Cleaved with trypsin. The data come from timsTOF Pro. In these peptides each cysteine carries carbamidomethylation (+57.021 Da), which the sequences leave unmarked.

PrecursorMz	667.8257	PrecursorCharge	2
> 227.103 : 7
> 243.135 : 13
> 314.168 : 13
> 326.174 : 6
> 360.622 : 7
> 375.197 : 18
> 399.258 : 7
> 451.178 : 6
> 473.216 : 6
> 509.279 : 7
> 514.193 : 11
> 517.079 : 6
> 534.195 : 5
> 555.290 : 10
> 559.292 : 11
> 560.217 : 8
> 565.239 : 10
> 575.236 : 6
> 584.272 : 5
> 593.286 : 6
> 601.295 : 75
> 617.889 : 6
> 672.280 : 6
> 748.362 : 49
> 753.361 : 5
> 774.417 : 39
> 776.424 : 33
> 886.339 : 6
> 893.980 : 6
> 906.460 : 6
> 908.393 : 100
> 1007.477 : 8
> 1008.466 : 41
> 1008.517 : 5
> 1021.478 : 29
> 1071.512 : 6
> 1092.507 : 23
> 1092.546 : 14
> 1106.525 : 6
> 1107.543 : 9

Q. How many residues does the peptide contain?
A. It contains 11 residues.

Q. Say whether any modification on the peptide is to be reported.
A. No, none.

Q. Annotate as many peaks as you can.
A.
375.197 y3
601.295 y5
748.362 y6
908.393 y7
1021.478 y8
1092.507 y9
243.135 b2
314.168 b3
584.272 y5-NH3
227.103 int PE

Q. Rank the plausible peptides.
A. LEAICFPEAER
Assignment confidence: 0.99
Alternatives: nothing close

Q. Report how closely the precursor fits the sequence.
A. We calculate m/z 667.8241, so the error is +2.4 ppm.

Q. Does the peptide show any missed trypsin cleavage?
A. Zero.